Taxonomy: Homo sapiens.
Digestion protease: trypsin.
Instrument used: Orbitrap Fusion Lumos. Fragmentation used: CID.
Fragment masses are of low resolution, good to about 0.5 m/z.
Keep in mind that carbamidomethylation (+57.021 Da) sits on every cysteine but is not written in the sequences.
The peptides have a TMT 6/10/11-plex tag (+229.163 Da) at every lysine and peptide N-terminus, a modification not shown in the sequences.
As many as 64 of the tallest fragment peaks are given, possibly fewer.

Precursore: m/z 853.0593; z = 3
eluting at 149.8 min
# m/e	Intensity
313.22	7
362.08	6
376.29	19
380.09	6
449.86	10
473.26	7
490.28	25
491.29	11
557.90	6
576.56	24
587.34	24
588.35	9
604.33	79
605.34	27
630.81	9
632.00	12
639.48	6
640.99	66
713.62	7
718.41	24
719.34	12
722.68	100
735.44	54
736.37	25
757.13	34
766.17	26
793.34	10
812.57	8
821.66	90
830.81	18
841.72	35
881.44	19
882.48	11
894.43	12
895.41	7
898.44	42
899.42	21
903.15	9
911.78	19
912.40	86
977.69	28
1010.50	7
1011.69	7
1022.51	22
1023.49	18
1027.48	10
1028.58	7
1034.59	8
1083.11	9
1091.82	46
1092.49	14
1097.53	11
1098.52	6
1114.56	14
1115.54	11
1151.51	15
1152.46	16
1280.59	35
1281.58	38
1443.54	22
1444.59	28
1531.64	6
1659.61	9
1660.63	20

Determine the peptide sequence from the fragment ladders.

For the precursor at m/z 853.0593 in charge state 3+, the neutral mass is 2556.156 Da.

y fragments, read from the C-terminus, starting with one water and one proton (19.018):
y1 376.29: +357.27 = K(+229.16)
y2 490.28: +113.99 = N
y3 604.33: +114.05 = N
y4 735.44: +131.11 = M
y5 898.44: +163.00 = Y
y6 1027.48: +129.04 = E
y7 1114.56: +87.08 = S
Final y -> MH+: 1442.60 = a gap, left open

Take a proton (1.007) as the start and read the b series from the N-terminus:
b(n) 793.34: +792.33 = a gap, left open
b(n) 894.43: +101.09 = T
b(n) 1022.51: +128.08 = Q
b(n) 1151.51: +129.00 = E
b(n) 1280.59: +129.08 = E
b(n) 1443.54: +162.95 = Y
b(n) 1659.61: +216.07 = tentatively D + T, or E + S, order unknown

So far the sequence reads [gap 792.33]TQEEYSEYMNNK, with masses in place of the unread parts.

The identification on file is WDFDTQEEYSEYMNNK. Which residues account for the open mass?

792.33 = [TMT6plex]-WDFD (calculated 792.365)
The peptide's calculated mass is 2556.152 Da.

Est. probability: 99%
Identified fragments:
* 376.29 = y1
* 449.86 = y5^2
* 473.26 = y2-NH3
* 490.28 = y2
* 491.29 = y2+i
* 557.90 = y7^2
* 587.34 = y3-NH3
* 588.35 = y3-NH3+i
* 604.33 = y3
* 605.34 = y3+i
* 632.00 = b8-H2O^2
* 639.48 = y8^2
* 640.99 = b8^2
* 718.41 = y4-NH3
* 719.34 = y4-NH3+i
* 722.68 = b9^2
* 735.44 = y4
* 736.37 = y4+i
* 757.13 = b10-H2O^2
* 766.17 = b10^2
* 793.34 = b4
* 821.66 = b11-H2O^2
* 830.81 = b11^2
* 881.44 = y5-NH3
* 882.48 = y5-NH3+i
* 894.43 = b5
* 895.41 = b5+i
* 898.44 = y5
* 899.42 = y5+i
* 903.15 = b12-H2O^2
* 911.78 = b12^2
* 977.69 = b13^2
* 1010.50 = y6-NH3
* 1022.51 = b6
* 1027.48 = y6
* 1028.58 = y6+i
* 1034.59 = b14^2
* 1091.82 = b15^2
* 1097.53 = y7-NH3
* 1098.52 = y7-NH3+i
* 1114.56 = y7
* 1115.54 = y7+i
* 1151.51 = b7
* 1280.59 = b8
* 1443.54 = b9
* 1659.61 = b11